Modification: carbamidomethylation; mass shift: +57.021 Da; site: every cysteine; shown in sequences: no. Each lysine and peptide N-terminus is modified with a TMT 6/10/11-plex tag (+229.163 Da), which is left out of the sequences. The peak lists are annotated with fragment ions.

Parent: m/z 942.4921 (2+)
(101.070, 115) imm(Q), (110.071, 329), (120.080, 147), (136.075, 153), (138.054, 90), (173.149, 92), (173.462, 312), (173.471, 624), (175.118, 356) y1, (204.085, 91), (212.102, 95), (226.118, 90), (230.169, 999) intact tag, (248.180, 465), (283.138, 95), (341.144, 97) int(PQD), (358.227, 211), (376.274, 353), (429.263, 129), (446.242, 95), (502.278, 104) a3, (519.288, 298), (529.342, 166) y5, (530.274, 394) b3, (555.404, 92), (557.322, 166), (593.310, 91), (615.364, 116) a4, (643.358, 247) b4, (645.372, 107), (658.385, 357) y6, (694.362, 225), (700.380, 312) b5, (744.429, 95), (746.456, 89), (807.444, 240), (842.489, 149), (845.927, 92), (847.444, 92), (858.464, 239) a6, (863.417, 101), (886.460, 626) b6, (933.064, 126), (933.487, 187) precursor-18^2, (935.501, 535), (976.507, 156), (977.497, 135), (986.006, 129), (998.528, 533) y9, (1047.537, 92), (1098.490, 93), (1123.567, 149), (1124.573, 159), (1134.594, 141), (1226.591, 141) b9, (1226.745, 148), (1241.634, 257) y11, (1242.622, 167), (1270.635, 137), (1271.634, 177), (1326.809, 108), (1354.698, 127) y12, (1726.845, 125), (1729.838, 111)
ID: GNEIGWPQDELAIGR
ID confidence: very strong, 99%
Next best: nothing close
Mods: only the fixed ones
Formula: C80[13C]4H131N22[15N]O26
Theoretical neutral mass: 1882.9740 Da
Mass error: -2.3 ppm
Intensity explained: 40%
Backbone bonds with an ion: 7 of 14
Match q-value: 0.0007
Species: Chaetomium thermophilum
Observed mass: 1882.970 Da
Stretches of unproven order: G1-E3, P7-D9, L11-G14

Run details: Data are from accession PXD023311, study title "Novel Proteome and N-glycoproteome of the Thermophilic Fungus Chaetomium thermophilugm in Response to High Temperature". Taxonomy: Thermochaetoides thermophila. The sample: strain: CGMCC 3.17990; material: mycelium; medium: CCM medium; time: 3 days growth; temperature: 30, 50 and 55 °C mixed in one TMT set; fraction: 11. For digestion, trypsin was used. Instrument: Q Exactive Plus, HCD.